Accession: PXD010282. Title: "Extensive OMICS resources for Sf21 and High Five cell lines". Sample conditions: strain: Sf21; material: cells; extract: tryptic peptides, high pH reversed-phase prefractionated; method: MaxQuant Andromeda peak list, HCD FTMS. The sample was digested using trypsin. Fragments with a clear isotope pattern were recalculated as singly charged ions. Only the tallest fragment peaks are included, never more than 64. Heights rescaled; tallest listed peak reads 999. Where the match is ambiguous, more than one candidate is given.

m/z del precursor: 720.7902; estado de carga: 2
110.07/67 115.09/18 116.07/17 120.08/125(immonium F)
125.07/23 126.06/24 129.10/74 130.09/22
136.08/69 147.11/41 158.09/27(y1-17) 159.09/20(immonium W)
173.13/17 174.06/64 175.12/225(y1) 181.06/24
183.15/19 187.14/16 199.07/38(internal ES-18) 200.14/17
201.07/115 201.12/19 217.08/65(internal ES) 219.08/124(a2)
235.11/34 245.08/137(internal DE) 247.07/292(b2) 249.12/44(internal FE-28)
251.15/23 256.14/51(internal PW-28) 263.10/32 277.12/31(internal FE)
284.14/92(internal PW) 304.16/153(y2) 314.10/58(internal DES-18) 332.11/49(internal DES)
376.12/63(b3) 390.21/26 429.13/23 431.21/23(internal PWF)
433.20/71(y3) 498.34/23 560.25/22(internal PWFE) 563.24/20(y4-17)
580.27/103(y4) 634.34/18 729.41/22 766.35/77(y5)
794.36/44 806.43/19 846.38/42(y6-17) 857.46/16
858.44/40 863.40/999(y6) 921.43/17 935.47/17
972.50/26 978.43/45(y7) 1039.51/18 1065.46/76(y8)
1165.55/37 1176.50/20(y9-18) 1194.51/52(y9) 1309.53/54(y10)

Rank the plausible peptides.
MDESDPWFEER
Probability: 99%

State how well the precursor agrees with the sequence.
By calculation the m/z is 720.7904, which means an error of -0.3 ppm.

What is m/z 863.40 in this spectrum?
The ion at m/z 863.40 is y6, corresponding to the last 6 residues (PWFEER), charge 1+.

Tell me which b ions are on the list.
b2 and b3.